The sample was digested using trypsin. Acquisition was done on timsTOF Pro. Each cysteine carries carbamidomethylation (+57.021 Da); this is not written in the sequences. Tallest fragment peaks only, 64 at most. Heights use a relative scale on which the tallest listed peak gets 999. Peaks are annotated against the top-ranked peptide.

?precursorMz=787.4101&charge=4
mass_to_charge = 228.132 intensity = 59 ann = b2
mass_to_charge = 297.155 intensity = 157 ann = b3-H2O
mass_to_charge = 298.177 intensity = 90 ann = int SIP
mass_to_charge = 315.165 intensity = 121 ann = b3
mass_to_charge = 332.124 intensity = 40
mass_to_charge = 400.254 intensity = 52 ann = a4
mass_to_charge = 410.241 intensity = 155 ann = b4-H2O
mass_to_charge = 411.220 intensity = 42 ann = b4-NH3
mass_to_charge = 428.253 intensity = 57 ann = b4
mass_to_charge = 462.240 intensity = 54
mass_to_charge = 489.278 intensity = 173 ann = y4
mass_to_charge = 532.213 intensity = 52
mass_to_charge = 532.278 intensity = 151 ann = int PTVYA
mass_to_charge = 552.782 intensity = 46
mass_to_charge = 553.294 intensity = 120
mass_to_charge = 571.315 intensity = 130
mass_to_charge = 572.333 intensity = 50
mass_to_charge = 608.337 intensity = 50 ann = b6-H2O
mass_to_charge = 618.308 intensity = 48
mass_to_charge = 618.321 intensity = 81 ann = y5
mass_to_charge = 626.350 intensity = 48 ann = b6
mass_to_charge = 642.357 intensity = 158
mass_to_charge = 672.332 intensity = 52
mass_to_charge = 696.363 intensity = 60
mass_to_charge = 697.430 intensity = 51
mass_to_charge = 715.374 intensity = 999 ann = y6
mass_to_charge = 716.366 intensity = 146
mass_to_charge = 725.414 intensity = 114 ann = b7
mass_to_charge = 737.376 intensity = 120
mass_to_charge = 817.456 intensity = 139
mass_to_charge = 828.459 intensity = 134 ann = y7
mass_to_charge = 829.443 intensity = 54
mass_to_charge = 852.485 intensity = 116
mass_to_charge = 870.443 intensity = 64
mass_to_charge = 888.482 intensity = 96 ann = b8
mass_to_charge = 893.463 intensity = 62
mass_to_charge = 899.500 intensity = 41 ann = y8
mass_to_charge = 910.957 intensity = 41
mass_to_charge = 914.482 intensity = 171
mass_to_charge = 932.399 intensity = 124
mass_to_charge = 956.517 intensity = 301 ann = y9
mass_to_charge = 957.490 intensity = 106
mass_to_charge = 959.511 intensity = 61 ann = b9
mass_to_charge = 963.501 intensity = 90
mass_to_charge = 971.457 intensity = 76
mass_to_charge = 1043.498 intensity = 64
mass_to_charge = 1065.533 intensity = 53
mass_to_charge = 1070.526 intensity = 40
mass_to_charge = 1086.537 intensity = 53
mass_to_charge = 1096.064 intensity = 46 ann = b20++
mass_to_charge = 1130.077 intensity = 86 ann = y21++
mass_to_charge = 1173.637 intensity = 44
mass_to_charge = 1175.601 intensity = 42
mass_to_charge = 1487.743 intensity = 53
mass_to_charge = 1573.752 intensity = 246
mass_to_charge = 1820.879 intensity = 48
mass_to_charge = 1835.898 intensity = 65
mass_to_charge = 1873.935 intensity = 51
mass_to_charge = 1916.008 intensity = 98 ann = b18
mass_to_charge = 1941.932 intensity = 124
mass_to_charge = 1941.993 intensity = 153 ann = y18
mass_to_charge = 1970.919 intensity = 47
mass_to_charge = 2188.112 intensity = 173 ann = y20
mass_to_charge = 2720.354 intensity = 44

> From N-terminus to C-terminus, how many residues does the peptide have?
Length: 29 residues.

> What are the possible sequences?
  VQSIPTVYAFVDGRPVDAFQGALPESQVR [0.99]